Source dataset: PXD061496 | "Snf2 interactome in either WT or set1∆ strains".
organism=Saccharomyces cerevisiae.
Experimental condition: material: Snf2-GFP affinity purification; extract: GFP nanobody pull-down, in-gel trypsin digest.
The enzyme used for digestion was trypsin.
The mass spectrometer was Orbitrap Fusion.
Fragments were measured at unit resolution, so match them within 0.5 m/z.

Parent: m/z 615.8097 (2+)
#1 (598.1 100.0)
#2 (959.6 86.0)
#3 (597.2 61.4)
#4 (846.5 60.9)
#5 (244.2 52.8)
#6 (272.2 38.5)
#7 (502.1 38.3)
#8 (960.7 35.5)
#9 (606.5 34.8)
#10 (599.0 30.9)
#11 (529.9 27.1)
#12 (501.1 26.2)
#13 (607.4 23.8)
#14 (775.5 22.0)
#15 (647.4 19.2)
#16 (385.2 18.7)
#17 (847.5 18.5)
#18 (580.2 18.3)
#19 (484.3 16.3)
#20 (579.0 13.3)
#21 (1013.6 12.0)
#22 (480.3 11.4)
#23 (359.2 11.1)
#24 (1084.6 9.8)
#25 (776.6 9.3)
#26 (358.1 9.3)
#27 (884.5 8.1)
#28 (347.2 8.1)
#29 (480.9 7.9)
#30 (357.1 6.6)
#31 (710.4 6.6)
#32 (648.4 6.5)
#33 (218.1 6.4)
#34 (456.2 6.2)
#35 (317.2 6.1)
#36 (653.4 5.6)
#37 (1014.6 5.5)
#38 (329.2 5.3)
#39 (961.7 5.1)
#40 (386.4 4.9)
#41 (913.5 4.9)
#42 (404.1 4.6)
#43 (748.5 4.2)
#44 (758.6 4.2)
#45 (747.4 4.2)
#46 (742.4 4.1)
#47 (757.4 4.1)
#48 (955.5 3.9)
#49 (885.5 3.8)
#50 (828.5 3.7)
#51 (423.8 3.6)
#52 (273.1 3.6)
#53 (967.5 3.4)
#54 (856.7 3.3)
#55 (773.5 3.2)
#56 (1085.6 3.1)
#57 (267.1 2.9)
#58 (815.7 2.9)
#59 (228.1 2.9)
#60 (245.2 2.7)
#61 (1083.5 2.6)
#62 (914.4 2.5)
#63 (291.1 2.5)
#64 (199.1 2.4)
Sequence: D[Carbamidomethyl]VLAQYHEAK
Reliability: more likely than not
Other possibilities: [Carbamidomethyl]-DVLAQYHEAK (less likely)
The doubt is over which residue is modified.
Source protein: Transcription regulatory protein SNF6 (SNF6, P18888)
Location: 235-244
Organism: Saccharomyces cerevisiae
Marked peaks (first sequence): 959.6 -> y8; 846.5 -> y7; 244.2 -> a2; 272.2 -> b2; 960.7 -> y8 M+1; 606.5 -> prec-H2O 2+; 529.9 -> y9 2+; 775.5 -> y6; 647.4 -> y5; 385.2 -> b3; 847.5 -> y7 M+1; 484.3 -> y4; 1013.6 -> b8; 480.3 -> y8 2+; 1084.6 -> b9; 776.6 -> y6 M+1; 884.5 -> b7; 347.2 -> y3; 648.4 -> y5 M+1; 218.1 -> y2; 456.2 -> b4; 1014.6 -> b8 M+1; 329.2 -> y3-H2O; 386.4 -> b3 M+1; 747.4 -> b6; 757.4 -> y6-H2O; 885.5 -> b7 M+1; 828.5 -> y7-H2O; 423.8 -> y7 2+; 1085.6 -> b9 M+1